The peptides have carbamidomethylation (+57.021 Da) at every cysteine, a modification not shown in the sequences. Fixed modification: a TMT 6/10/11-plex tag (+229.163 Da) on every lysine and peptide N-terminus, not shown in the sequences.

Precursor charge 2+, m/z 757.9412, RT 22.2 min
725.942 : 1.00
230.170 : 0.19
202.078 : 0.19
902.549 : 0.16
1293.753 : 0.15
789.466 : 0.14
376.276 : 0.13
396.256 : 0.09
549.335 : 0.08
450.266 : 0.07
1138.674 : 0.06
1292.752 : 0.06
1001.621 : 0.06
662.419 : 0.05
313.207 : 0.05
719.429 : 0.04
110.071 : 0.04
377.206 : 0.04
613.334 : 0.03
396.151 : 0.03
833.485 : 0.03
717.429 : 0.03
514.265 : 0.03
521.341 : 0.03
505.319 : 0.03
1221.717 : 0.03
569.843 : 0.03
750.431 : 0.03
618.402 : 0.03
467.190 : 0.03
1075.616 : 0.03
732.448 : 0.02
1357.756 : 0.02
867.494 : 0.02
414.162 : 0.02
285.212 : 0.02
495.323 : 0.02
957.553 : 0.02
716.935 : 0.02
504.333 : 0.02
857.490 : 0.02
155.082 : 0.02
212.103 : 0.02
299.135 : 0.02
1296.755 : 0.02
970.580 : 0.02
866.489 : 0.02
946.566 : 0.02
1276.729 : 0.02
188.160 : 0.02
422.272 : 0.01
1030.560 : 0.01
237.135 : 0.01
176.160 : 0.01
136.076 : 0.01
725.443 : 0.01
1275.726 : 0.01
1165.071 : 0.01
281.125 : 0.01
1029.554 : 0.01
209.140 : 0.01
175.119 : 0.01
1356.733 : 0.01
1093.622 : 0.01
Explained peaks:
m/z 376.276: y1
m/z 505.319: y2
m/z 618.402: y3
m/z 732.448: y4
m/z 789.466: y5
m/z 902.549: y6
m/z 1001.621: y7
m/z 1138.674: y8
m/z 569.843: y8²⁺
m/z 377.206: b1
m/z 514.265: b2
m/z 613.334: b3
m/z 450.266: b2-CH4SO
m/z 549.335: b3-CH4SO
m/z 662.419: b4-CH4SO
m/z 833.485: b6-CH4SO
m/z 946.566: b7-CH4SO
m/z 1075.616: b8-CH4SO
m/z 725.942: parent-CH4SO²⁺
m/z 110.071: H immonium
m/z 230.170: intact tag
Matches: {"M[Oxidation]HVIGNLEK": "99%"}
Chemical formula: C61[13C]8H117N15[15N]2O18S | Theoretical neutral mass: 1513.8692 Da | Explained intensity: 64% | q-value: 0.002 | Neutral mass: 1513.868 Da

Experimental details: The sample analysed here came from Chryseobacterium sp. P567. Digested with trypsin. Instrument: Orbitrap Exploris 480; fragmentation: HCD.